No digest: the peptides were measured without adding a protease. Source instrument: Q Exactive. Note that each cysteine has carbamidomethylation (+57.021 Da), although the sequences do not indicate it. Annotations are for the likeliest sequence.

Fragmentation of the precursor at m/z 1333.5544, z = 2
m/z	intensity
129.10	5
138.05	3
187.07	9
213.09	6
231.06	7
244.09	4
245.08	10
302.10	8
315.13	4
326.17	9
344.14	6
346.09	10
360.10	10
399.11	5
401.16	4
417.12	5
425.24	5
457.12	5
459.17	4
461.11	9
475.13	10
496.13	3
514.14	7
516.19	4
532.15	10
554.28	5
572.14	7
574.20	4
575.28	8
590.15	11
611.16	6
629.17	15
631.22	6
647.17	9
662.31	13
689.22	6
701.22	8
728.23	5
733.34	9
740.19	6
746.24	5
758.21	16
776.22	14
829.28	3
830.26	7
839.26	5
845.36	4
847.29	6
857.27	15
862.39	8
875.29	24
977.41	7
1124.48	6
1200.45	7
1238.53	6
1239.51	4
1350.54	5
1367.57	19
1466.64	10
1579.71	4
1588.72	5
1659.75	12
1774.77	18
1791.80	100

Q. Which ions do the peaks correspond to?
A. 187.07 -> b2, 213.09 -> int. PD, 231.06 -> int. DD, 244.09 -> int. EN, 245.08 -> int. ED, 302.10 -> b3, 315.13 -> y3-H2O, 326.17 -> int. EVP, 344.14 -> int. DEV, 346.09 -> int. DDD, 360.10 -> int. EDD, 399.11 -> b4-H2O, 417.12 -> b4, 425.24 -> int. VPDL, 459.17 -> int. DDEV, 461.11 -> int. DDDD, 475.13 -> int. EDDD, 514.14 -> b5-H2O, 532.15 -> b5, 554.28 -> int. PDLVE, 575.28 -> y5, 629.17 -> b6-H2O, 647.17 -> b6, 662.31 -> y6, 733.34 -> y7, 758.21 -> b7-H2O, 776.22 -> b7, 845.36 -> y8-NH3, 847.29 -> a8, 857.27 -> b8-H2O, 862.39 -> y8, 875.29 -> b8, 977.41 -> y9, 1124.48 -> y10, 1200.45 -> b11, 1238.53 -> y11, 1350.54 -> y12-NH3, 1367.57 -> y12, 1466.64 -> y13, 1579.71 -> y14, 1774.77 -> y16-NH3, 1791.80 -> y16

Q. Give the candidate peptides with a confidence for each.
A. GEDDDDEVPDLVENFDEASKNEAN
Est. probability: 90%

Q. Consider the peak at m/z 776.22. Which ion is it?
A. The peak at m/z 776.22 belongs to b7, i.e. the first 7 residues (GEDDDDE), charge 1+.

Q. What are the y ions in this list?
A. y5, y6, y7, y8, y9, y10, y11, y12, y13, y14 and y16.

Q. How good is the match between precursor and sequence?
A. The calculated m/z is 1333.5466, so the error is +5.8 ppm.

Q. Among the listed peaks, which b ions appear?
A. b2, b3, b4, b5, b6, b7, b8 and b11.